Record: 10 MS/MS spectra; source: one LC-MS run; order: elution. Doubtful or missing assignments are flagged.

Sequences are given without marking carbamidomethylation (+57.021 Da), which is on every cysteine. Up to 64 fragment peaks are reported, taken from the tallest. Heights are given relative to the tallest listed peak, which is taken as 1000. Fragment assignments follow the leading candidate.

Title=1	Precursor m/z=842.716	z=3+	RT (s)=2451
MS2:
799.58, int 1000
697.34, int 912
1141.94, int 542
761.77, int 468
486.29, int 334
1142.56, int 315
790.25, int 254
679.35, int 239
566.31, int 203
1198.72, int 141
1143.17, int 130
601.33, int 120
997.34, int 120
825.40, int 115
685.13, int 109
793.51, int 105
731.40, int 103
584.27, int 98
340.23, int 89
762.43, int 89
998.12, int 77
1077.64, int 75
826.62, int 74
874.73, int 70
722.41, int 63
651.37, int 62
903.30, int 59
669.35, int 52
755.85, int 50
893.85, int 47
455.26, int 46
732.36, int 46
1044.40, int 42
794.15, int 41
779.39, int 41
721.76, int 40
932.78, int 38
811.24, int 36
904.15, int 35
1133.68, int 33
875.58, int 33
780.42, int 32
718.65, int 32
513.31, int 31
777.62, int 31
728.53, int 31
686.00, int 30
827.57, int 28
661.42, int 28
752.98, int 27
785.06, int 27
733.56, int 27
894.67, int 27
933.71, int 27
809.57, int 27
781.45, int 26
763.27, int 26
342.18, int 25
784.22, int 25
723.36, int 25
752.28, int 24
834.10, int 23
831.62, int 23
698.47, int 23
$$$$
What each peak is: none made
Rank 1: unassigned
Neutral mass: 2525.126 Da

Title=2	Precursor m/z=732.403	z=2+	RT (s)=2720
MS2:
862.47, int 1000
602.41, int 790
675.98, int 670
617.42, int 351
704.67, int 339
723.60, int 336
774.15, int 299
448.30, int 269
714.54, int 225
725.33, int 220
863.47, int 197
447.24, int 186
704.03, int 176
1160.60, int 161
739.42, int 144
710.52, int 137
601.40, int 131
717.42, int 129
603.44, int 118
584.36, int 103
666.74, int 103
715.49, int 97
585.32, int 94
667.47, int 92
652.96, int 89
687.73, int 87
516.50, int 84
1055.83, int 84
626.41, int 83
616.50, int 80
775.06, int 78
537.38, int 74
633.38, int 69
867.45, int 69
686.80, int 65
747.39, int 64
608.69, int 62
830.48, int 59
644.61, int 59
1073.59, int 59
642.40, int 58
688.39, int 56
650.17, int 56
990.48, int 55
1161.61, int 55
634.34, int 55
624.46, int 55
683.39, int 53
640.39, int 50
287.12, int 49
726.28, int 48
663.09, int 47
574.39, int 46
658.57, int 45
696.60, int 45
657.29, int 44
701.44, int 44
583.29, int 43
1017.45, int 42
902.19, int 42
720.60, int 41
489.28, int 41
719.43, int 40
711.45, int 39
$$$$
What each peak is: b2-NH3 at 287.12; b4 at 448.30; y10²⁺ at 537.38; y5-H2O at 584.36; y5 at 602.41; y5 13C at 603.44; b11²⁺ or b6-NH3 at 617.42; b6 at 634.34; y6 at 717.42; a7 at 719.43; p-H2O²⁺ at 723.60; b7 at 747.39; y7 at 830.48; b8 at 862.47; b8 13C at 863.47; b9 at 990.48; y10 at 1073.59; y11 at 1160.60; y11 13C at 1161.61
Rank 1: FRSGSVIDQSRVL
Estimated confidence: 0.99
Other candidates: none
Molecular formula: C63H106N20O20; From protein: Uromodulin (UMOD, P07911); Neutral mass: 1462.791 Da; Order taken from the database: F1-R2, S5-V6, S10-L13

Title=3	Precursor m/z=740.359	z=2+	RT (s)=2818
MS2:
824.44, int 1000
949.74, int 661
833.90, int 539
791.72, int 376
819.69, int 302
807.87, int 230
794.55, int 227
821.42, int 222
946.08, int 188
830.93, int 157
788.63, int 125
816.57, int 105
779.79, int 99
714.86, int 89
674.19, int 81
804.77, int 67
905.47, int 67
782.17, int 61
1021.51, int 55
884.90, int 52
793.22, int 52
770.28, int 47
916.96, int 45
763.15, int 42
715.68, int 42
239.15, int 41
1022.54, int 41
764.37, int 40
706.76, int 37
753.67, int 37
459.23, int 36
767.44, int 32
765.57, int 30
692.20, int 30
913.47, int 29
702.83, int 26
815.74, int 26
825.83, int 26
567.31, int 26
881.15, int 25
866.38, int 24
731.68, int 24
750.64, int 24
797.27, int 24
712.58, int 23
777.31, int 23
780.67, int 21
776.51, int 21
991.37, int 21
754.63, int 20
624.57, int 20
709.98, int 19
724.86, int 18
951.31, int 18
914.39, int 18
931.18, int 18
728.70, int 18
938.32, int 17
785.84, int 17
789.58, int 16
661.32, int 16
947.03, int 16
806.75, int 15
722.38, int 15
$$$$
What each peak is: y4 at 459.23; b5 at 567.31; b12²⁺ at 674.19; p-H2O²⁺ at 731.68; b7 at 779.79; b7 13C at 780.67; y7 at 816.57; y8 at 913.47; y8 13C at 914.39
Rank 1: NRAPQPDELPEVD
Estimated confidence: 0.35
Other candidates: none
Neutral mass: 1478.703 Da

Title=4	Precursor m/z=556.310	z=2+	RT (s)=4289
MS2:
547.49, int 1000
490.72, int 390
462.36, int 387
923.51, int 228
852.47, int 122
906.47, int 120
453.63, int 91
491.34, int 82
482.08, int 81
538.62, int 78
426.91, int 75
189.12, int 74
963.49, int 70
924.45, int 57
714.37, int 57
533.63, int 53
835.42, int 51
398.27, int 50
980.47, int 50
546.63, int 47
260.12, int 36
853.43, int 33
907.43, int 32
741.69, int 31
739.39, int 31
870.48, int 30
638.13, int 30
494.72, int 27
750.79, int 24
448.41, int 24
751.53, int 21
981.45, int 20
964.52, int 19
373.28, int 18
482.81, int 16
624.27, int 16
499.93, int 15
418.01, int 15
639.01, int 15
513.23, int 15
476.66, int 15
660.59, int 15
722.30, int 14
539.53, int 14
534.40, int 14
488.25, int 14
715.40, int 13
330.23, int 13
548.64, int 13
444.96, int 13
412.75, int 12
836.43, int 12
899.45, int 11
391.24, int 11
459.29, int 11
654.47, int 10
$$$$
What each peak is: y2 at 189.12; y3 at 260.12; y4 at 373.28; b3 at 398.27; b8²⁺ at 462.36; b9²⁺ at 490.72; p-H2O²⁺ at 547.49; y7 at 714.37; y7 13C at 715.40; b6 at 739.39; b7-NH3 at 835.42; b7-NH3 13C at 836.43; b7 at 852.47; y8 at 870.48; b8-NH3 at 906.47; b8-NH3 13C at 907.43; b8 at 923.51; b8 13C at 924.45; b9-NH3 at 963.49; b9-NH3 13C at 964.52; b9 at 980.47; b9 13C at 981.45
Rank 1: QLRPEDLAGL
Estimated confidence: 0.99
Other candidates: none
Molecular formula: C48H82N14O16; From protein: Vasorin (VASN, Q6EMK4); Neutral mass: 1110.605 Da; Order taken from the database: Q1-L2, P4-D6

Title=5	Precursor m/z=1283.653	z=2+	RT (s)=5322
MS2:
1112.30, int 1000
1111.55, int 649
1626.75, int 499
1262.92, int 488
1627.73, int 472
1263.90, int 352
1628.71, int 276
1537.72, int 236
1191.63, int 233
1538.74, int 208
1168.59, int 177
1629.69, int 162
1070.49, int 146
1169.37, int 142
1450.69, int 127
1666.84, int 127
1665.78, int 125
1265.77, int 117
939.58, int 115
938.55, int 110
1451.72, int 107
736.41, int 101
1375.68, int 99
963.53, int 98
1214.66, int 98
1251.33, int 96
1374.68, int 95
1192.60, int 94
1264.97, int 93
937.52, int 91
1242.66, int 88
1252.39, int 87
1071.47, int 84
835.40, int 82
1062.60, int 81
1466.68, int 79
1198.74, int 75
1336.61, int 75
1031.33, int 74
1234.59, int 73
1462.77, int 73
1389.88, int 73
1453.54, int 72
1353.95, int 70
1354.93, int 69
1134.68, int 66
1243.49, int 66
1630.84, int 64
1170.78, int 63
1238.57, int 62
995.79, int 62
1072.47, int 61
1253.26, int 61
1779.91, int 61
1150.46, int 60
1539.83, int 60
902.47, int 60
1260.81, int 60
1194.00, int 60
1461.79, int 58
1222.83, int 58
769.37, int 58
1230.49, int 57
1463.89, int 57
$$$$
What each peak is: y6 at 736.41; y7 at 835.40; y8 at 963.53; y9 at 1062.60; y10 at 1191.63; y10 13C at 1192.60; b12-NH3 at 1242.66; b12-NH3 13C at 1243.49; b13 at 1374.68; y12-H2O at 1375.68; y13 at 1450.69; y13 13C at 1451.72; y14 at 1537.72; y14 13C at 1538.74; y15 at 1665.78; y15 13C at 1666.84
Rank 1: IMAIEQTIKSGSDEVQVGQQRTF at M+1
Estimated confidence: 0.90
Other candidates: none
Molecular formula: C109H181N31O38S; From protein: Complement C3 (C3, P01024); Neutral mass: 2565.291 Da (M+1 peak); Order taken from the database: I1-I8, G11-D13, G18-F23

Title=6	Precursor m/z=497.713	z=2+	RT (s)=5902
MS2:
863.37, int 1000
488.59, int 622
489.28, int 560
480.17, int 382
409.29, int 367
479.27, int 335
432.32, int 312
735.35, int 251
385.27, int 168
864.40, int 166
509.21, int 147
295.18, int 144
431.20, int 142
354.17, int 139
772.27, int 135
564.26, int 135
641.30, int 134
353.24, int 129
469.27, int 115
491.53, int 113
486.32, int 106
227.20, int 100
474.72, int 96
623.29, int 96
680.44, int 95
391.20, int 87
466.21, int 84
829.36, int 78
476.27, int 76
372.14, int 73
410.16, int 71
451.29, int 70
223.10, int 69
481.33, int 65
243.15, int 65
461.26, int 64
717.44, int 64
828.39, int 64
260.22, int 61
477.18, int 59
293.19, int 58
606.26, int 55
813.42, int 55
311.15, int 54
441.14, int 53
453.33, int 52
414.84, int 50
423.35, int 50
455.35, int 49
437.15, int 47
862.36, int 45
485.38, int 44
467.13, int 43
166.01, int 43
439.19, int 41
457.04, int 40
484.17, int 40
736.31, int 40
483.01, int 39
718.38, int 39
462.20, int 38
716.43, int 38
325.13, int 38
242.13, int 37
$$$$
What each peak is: y1 at 166.01; y2 at 223.10; y3 at 354.17; b4 at 431.20; p-H2O²⁺ at 488.59; y5 at 564.26; b6-H2O at 623.29; b6 at 641.30; b7 at 772.27; b8 at 829.36
Rank 1: ADEDPIMGF
Estimated confidence: 0.99
Other candidates: none
Molecular formula: C43H63N9O16S; From protein: Nuclear transport factor 2 (NUTF2, P61970); Neutral mass: 993.411 Da; Order taken from the database: A1-D4, P5-I6

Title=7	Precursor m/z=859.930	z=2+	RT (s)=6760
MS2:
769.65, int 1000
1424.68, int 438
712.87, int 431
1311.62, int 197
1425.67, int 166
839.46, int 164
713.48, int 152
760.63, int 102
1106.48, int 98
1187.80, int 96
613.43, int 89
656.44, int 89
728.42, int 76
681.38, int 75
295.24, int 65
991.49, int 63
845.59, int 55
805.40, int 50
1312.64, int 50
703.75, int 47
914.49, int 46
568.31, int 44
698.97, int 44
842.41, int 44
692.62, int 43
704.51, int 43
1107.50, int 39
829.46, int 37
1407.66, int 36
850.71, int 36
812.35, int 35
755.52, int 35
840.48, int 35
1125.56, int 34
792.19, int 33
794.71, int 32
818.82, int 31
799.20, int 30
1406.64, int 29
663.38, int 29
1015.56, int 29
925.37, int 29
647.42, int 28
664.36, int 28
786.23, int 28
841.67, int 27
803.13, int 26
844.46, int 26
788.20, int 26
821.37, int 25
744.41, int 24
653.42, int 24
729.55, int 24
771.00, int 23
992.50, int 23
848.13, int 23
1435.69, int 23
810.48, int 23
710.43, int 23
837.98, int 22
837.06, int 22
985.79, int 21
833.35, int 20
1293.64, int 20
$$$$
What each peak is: y2 at 295.24; b6 at 613.43; b7-H2O at 710.43; b7 at 728.42; b7 13C at 729.55; y7 at 805.40; a8 at 829.46; b8-H2O at 839.46; b8-H2O 13C at 840.48; y8-H2O at 844.46; b9 at 914.49; y9 at 991.49; y9 13C at 992.50; y10 at 1106.48; b11 at 1125.56; b13-H2O at 1293.64; b13 at 1311.62; b13 13C at 1312.64; b14-H2O at 1406.64; b14-NH3 at 1407.66; b14 at 1424.68; b14 13C at 1425.67; y13 at 1435.69
Rank 1: VLATDLDEGPNGEIIY
Estimated confidence: 0.90
Other candidates: none
Molecular formula: C76H119N17O28; From protein: Protocadherin gamma-C3 (PCDHGC3, Q9UN70); Neutral mass: 1717.845 Da; Order taken from the database: V1-A3, T4-L6, E8-G9, P10-N11, G12-E13, I15-Y16

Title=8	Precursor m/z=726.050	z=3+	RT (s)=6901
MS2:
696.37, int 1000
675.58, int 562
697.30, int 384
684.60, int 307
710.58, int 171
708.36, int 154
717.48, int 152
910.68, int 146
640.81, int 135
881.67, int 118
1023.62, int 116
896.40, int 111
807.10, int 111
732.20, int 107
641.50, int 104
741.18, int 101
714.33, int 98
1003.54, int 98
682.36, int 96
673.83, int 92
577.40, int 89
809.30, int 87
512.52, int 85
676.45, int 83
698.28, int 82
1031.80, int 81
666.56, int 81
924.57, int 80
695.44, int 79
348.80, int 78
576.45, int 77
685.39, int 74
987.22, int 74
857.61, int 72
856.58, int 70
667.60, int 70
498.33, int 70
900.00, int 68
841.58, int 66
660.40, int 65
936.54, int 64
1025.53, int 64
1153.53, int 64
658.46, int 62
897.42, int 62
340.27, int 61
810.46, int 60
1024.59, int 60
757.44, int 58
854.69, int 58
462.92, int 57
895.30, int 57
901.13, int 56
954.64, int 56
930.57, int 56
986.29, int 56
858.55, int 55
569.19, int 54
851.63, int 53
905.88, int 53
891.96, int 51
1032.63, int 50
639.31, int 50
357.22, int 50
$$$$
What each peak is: y3 at 357.22; b9²⁺ at 512.52; b5 at 569.19; b10²⁺ at 576.45; y10²⁺ at 577.40; b11²⁺ at 640.81; b12-H2O²⁺ at 675.58; b6 at 682.36; b12²⁺ at 684.60; y6 at 696.37; y6 13C at 697.30; b13²⁺ at 741.18; y7 at 809.30; y8 at 896.40; y8 13C at 897.42; b16²⁺ at 910.68; b8 at 924.57; b9 at 1023.62; b9 13C at 1024.59; y9 at 1025.53; y10 at 1153.53
Rank 1: RGIEILNQVQESLPELSNH
Estimated confidence: 0.99
Other candidates: none
Molecular formula: C93H154N28O32; From protein: Inter-alpha-trypsin inhibitor heavy chain H1 (ITIH1, P19827); Neutral mass: 2175.128 Da; Order taken from the database: R1-I5, N7-Q8, P14-L16, S17-H19

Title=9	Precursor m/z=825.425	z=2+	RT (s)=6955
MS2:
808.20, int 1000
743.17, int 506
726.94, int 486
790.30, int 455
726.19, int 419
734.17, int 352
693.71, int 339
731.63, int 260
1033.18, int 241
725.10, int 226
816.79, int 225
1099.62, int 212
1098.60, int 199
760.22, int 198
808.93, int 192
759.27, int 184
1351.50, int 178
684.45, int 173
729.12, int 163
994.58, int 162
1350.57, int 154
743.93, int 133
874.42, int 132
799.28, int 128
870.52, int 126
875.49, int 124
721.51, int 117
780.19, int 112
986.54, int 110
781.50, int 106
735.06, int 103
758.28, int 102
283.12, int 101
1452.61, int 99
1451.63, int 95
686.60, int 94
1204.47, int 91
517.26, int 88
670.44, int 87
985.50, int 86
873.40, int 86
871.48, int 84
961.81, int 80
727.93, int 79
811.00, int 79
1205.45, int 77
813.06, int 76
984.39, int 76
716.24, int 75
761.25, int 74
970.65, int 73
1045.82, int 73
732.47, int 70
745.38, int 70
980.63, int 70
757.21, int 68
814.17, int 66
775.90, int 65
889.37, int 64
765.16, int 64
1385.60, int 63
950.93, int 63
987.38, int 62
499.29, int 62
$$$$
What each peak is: b6 at 670.44; b13²⁺ at 693.71; y13²⁺ at 731.63; b14²⁺ at 743.17; b7 at 757.21; y7 at 780.19; b8 at 870.52; b8 13C at 871.48; y9 at 980.63; b9 at 985.50; b10 at 1098.60; b13 at 1385.60
Rank 1: STPRN[+0.9840]LSLDIGTEVF
Estimated confidence: 0.95
Other candidates: none
Molecular formula: C72H116N18O26; From protein: Sialidase-1 (NEU1, Q99519); Neutral mass: 1648.835 Da; Order taken from the database: S1-T2, P3-L6, G11-E13

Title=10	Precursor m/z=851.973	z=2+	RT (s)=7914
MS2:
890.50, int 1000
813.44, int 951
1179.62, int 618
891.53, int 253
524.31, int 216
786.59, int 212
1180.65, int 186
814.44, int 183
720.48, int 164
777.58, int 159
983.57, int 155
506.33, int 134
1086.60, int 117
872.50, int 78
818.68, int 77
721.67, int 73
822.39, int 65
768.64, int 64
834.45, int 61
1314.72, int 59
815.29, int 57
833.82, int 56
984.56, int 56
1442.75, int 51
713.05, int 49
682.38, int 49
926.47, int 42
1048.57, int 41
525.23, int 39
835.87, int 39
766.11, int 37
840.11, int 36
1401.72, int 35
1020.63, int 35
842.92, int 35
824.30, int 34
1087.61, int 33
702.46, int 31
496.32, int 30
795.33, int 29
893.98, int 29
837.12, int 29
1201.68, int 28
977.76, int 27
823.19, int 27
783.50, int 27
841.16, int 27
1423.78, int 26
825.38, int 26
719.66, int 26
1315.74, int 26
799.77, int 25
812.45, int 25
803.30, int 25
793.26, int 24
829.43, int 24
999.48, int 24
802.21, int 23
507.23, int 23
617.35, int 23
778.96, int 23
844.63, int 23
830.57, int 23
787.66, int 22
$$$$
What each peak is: a5 at 496.32; b5-H2O at 506.33; b5-H2O 13C at 507.23; b5 at 524.31; b5 13C at 525.23; y5 at 617.35; b7-H2O at 702.46; b7 at 720.48; b7 13C at 721.67; b15-H2O²⁺ or b8 at 777.58; b15²⁺ at 786.59; y7-H2O at 795.33; y7 at 813.44; y7 13C at 814.44; p-H2O²⁺ at 842.92; b9-H2O at 872.50; b9 at 890.50; b9 13C at 891.53; y8 at 926.47; y9 at 983.57; y9 13C at 984.56; b11 at 1086.60; b11 13C at 1087.61; y11 at 1179.62; y11 13C at 1180.65; b12 at 1201.68; b13 at 1314.72; b13 13C at 1315.74; b14 at 1442.75
Rank 1: HLSSVPVGLPVDLQEL
Estimated confidence: 0.99
Other candidates: none
Molecular formula: C77H127N19O24; From protein: Leucine-rich repeat transmembrane protein FLRT2 (FLRT2, O43155); Neutral mass: 1701.931 Da; Order taken from the database: H1-V5, P6-V7, P10-V11

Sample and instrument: Sample: Homo sapiens. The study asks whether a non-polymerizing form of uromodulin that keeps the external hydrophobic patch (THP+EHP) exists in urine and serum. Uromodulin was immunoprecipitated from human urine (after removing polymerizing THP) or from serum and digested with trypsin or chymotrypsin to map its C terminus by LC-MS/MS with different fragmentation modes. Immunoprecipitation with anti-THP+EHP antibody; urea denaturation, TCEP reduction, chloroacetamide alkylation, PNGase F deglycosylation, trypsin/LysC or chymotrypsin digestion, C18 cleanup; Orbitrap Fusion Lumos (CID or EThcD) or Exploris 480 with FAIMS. Conditions of this sample: method: Orbitrap Fusion Lumos, chymotrypsin digest, CID. Proteins were proteolysed with chymotrypsin. Precursor fragmentation: CID. Fragment masses are of low resolution, good to about 0.5 m/z.